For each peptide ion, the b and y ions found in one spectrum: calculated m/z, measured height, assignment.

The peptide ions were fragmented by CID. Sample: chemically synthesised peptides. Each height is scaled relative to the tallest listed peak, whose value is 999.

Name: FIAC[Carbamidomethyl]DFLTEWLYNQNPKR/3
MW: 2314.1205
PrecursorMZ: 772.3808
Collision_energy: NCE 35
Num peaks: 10
261.160 30 b2
674.344 10 y10^2+
724.868 20 y11^2+
754.323 30 b6
756.411 10 y6
854.944 50 y13^2+
912.457 100 y14^2+
992.473 180 y15^2+
1027.991 999 y16^2+
1084.533 30 y17^2+

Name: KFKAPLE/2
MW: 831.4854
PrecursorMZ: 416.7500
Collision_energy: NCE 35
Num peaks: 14
148.060 170 y1
261.145 60 y2
276.171 70 b2
286.681 20 b5^2+
343.223 599 b6^2+
352.703 50 y6^2+
358.197 250 y3
404.266 60 b3
429.234 120 y4
475.303 70 b4
557.329 260 y5
572.355 30 b5
685.440 220 b6
704.398 999 y6

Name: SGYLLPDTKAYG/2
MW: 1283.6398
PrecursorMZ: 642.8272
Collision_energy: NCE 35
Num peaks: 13
239.103 20 y2
308.124 20 b3
421.208 40 b4
489.269 20 y9^2+
523.779 30 b10^2+
534.292 130 b5
605.311 150 b11^2+
654.309 100 y6
751.362 280 y7
864.446 50 y8
975.515 999 b9
977.530 20 y9
1046.552 110 b10

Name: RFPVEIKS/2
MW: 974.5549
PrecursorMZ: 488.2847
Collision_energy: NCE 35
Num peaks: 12
234.145 80 y2
304.177 20 b2
347.229 250 y3
371.716 10 b6^2+
435.763 70 b7^2+
476.271 20 y4
500.298 50 b4
629.341 699 b5
672.393 10 y6
742.425 999 b6
819.461 10 y7
870.520 20 b7

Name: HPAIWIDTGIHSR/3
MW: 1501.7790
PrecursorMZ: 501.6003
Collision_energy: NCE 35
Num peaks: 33
175.119 10 y1
200.109 60 y3^2+
235.119 160 b2
256.651 40 y4^2+
262.151 80 y2
285.161 60 y5^2+
303.163 10 b5^2+
335.685 999 y6^2+
359.705 10 b6^2+
393.199 100 y7^2+
399.210 280 y3
417.219 30 b7^2+
419.240 70 b4
449.741 130 y8^2+
467.743 20 b8^2+
496.253 380 b9^2+
512.294 90 y4
542.780 120 y9^2+
569.315 210 y5
599.322 120 y10^2+
605.319 140 b5
621.325 40 b11^2+
634.841 310 y11^2+
664.841 20 b12^2+
670.363 140 y6
683.367 729 y12^2+
718.404 50 b6
785.390 210 y7
833.430 200 b7
898.474 40 y8
991.500 40 b9
1084.553 20 y9
1104.584 20 b10

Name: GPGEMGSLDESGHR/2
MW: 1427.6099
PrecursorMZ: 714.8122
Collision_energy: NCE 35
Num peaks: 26
212.103 10 b3
312.178 100 y2
341.146 130 b4
369.199 80 y3
456.231 240 y4
472.186 100 b5
479.223 20 y9^2+
529.208 40 b6
544.743 150 y10^2+
585.274 390 y5
609.264 90 y11^2+
616.240 30 b7
637.775 280 y12^2+
686.302 160 y13^2+
700.301 450 y6
729.324 40 b8
813.385 260 y7
844.351 190 b9
900.417 270 y8
957.438 999 y9
973.393 50 b10
1060.425 30 b11
1088.479 649 y10
1217.521 40 y11
1254.505 130 b13
1274.543 70 y12

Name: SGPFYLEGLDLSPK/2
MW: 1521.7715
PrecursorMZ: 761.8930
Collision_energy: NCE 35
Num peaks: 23
242.114 20 b3
244.166 140 y2
331.198 350 y3
389.182 80 b4
444.282 120 y4
552.245 340 b5
559.309 380 y5
665.329 280 b6
672.393 130 y6
689.866 959 y12^2+
718.377 50 y13^2+
729.414 779 y7
794.372 300 b7
851.393 50 b8
858.457 719 y8
964.477 230 b9
971.541 999 y9
1079.504 150 b10
1134.604 380 y10
1192.589 440 b11
1279.620 360 b12
1281.672 70 y11
1378.725 10 y12

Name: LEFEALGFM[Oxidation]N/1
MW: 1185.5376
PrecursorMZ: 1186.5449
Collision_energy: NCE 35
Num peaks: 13
390.202 40 b3
427.165 50 y3
484.186 110 y4
519.245 20 b4
590.282 230 b5
597.270 599 y5
668.307 400 y6
703.366 529 b6
760.388 320 b7
797.350 90 y7
907.456 999 b8
944.418 320 y8
1054.491 779 b9

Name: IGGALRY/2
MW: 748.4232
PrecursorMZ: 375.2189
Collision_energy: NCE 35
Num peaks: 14
171.113 340 b2
182.081 70 y1
228.134 60 b3
284.682 60 b6^2+
290.166 20 y5^2+
299.171 150 b4
318.677 20 y6^2+
338.182 90 y2
412.255 30 b5
451.266 310 y3
522.303 60 y4
568.357 120 b6
579.325 889 y5
636.346 999 y6

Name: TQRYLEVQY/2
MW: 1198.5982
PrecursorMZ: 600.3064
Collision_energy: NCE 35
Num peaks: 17
182.081 30 y1
230.114 20 b2
310.140 150 y2
386.215 50 b3
396.206 20 b6^2+
409.208 110 y3
445.740 180 b7^2+
509.769 999 b8^2+
538.251 70 y4
549.278 30 b4
651.335 20 y5
662.362 170 b5
791.405 270 b6
814.398 40 y6
890.473 460 b7
970.499 40 y7
1018.532 80 b8